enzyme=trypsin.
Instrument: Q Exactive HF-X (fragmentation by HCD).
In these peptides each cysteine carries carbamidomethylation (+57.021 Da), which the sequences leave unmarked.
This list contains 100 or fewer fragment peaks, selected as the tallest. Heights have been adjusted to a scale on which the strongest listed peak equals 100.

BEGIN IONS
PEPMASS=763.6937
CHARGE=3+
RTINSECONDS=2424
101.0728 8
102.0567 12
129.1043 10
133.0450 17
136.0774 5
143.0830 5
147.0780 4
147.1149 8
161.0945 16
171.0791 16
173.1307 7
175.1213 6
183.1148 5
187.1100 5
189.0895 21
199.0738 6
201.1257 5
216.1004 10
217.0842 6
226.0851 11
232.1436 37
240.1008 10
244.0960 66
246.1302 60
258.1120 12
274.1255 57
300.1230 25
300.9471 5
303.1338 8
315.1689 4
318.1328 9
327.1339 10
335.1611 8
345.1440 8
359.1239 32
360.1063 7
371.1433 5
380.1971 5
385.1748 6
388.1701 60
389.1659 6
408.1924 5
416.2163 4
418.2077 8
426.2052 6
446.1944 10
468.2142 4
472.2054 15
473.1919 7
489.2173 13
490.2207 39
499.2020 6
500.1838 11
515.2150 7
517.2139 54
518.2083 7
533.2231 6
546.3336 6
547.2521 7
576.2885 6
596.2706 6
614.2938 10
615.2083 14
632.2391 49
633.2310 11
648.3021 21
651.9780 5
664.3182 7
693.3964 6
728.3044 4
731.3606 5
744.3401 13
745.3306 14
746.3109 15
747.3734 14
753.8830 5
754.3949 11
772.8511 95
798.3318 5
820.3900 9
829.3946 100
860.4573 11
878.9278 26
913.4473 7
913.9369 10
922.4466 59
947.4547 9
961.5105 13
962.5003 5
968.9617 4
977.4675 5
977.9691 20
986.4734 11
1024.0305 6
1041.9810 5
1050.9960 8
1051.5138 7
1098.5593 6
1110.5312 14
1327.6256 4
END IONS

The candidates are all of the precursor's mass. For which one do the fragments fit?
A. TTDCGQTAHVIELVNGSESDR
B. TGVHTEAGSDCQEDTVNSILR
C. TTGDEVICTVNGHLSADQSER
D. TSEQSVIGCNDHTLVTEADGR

TSEQSVIGCNDHTLVTEADGR, labeled D. The matched b and y ions number 5 for A, 1 for B, 1 for C and 23 for D.

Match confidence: very high
Fragment annotation: 101.0728 -> immonium Q, 102.0567 -> immonium E, 133.0450 -> immonium C(cam), 161.0945 -> a_2, 171.0791 -> b_2-H2O, 173.1307 -> int(VT-CO), 175.1213 -> y_1, 183.1148 -> int(VT-H2O), 187.1100 -> int(SV), 189.0895 -> b_2, 199.0738 -> int(SE-H2O), 201.1257 -> int(VT), 216.1004 -> int(QS), 217.0842 -> int(SE), 232.1436 -> y_2, 240.1008 -> int(EQ-H2O), 244.0960 -> int(ADG), 258.1120 -> int(EQ), 274.1255 -> y_5^2, 300.1230 -> b_3-H2O, 315.1689 -> int(QSV), 318.1328 -> b_3, 327.1339 -> int(SEQ-H2O), 345.1440 -> int(SEQ), 418.2077 -> y_4, 446.1944 -> b_4, 515.2150 -> b_5-H2O, 533.2231 -> b_5, 547.2521 -> y_5, 614.2938 -> b_6-H2O, 648.3021 -> y_6, 664.3182 -> y_12^2, 744.3401 -> y_13^2, 747.3734 -> y_7, 772.8511 -> y_14^2, 820.3900 -> y_15-H2O^2, 829.3946 -> y_15^2, 860.4573 -> y_8, 878.9278 -> y_16^2, 913.4473 -> y_17-H2O^2, 913.9369 -> y_17-NH3^2, 922.4466 -> y_17^2, 961.5105 -> y_9, 977.4675 -> y_18-H2O^2, 977.9691 -> y_18-NH3^2, 986.4734 -> y_18^2, 1041.9810 -> y_19-H2O^2, 1050.9960 -> y_19^2, 1098.5593 -> y_10, 1327.6256 -> y_12